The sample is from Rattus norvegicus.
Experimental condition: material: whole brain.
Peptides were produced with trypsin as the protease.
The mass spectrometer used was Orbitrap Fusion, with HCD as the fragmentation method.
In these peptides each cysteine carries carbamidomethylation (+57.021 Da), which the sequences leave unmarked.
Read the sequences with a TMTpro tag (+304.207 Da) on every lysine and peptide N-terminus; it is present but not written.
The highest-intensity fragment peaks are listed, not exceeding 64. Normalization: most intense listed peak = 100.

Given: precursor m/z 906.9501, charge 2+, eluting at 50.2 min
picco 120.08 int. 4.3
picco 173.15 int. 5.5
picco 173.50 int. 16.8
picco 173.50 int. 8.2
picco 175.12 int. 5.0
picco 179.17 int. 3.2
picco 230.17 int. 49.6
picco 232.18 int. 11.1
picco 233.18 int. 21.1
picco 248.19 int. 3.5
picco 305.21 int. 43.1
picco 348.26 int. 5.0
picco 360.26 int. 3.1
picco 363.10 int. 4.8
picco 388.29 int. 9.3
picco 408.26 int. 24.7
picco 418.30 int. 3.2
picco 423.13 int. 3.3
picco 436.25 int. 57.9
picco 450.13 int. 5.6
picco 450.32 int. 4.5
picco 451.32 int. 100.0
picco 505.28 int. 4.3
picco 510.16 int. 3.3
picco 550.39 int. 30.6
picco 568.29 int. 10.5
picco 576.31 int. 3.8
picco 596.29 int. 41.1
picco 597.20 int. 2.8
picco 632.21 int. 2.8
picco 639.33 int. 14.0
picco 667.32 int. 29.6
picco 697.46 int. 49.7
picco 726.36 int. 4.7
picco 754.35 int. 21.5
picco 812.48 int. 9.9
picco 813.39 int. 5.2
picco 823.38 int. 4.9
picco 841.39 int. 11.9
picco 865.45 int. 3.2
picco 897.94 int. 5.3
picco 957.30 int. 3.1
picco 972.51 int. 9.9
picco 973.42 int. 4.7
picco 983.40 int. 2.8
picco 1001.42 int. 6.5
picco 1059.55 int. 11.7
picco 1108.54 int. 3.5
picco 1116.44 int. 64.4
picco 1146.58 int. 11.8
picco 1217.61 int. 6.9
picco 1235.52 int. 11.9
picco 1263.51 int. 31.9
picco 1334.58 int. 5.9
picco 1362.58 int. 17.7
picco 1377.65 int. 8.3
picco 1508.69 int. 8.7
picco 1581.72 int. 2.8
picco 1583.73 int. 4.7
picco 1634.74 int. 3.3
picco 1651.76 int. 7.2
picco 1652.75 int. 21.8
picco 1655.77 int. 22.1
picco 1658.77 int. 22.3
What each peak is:
451.32: y1
550.39: y2
697.46: y3
812.48: y4
972.51: y5
1059.55: y6
1146.58: y7
1217.61: y8
1377.65: y9
436.25: b1
596.29: b2
667.32: b3
754.35: b4
841.39: b5
1001.42: b6
1116.44: b7
1263.51: b8
1362.58: b9
823.38: b5-H2O
983.40: b6-H2O
408.26: a1
568.29: a2
639.33: a3
726.36: a4
813.39: a5
973.42: a6
1235.52: a8
1334.58: a9
897.94: parent-H2O++
363.10: SCD internal
423.13: CDF internal
450.13: SSCD internal
510.16: SCDF internal
120.08: immonium F
305.21: cleaved tag
Candidates: {"MCASSCDFVK": "almost certain, 99%"}
Mods: only the fixed ones
Mass error: -0.5 ppm
Bond coverage: 9 of 9
Source protein: Lymphocyte antigen 6H (Ly6h, F1LNW6)
Location: 253-262
Taxon: Rattus norvegicus
Precursor neutral mass: 1811.886 Da